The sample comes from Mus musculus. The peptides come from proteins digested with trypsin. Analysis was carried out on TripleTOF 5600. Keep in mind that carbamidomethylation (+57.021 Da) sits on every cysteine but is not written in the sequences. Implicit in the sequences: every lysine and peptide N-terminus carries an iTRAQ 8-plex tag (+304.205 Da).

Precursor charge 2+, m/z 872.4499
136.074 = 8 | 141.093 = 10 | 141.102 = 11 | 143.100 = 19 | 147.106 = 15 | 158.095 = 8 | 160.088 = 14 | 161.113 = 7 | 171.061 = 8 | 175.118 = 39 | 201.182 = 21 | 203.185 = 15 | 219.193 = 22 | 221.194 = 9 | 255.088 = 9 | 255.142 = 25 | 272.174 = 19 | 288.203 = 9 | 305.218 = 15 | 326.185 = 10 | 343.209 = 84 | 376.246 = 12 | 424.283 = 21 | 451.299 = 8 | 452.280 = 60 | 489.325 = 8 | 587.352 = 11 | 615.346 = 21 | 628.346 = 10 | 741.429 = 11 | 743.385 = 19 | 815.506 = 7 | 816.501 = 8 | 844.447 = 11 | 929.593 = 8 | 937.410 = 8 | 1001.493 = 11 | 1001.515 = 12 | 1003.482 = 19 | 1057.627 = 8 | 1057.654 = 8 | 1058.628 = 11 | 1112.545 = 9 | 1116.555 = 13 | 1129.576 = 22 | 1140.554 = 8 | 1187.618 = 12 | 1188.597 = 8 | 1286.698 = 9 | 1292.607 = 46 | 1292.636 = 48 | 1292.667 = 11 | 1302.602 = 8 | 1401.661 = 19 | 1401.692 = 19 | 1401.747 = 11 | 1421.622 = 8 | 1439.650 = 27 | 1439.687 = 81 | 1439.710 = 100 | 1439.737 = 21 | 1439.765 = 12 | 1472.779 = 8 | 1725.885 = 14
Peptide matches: {"FYQEMLAVDAPR": "secure"}
Modified residues: only the fixed ones
Formula: C72[13C]7H122N19[15N]O22S
Calculated mass: 1742.8968 Da
Precursor error: -6.6 ppm
Share of listed intensity explained: 41%
Species: Mus musculus
Neutral mass: 1742.885 Da
Identified fragments:
136.074 imm. Y
158.095 y1-NH3
175.118 y1
255.142 y2-NH3
272.174 y2
326.185 y3-NH3
343.209 y3
424.283 a1
452.280 b1
587.352 a2
615.346 b2
628.346 y6
741.429 y7
1001.515 y9
1003.482 b5
1112.545 y10-NH3
1116.555 b6
1129.576 y10
1187.618 b7
1286.698 b8
1292.636 y11
1401.692 b9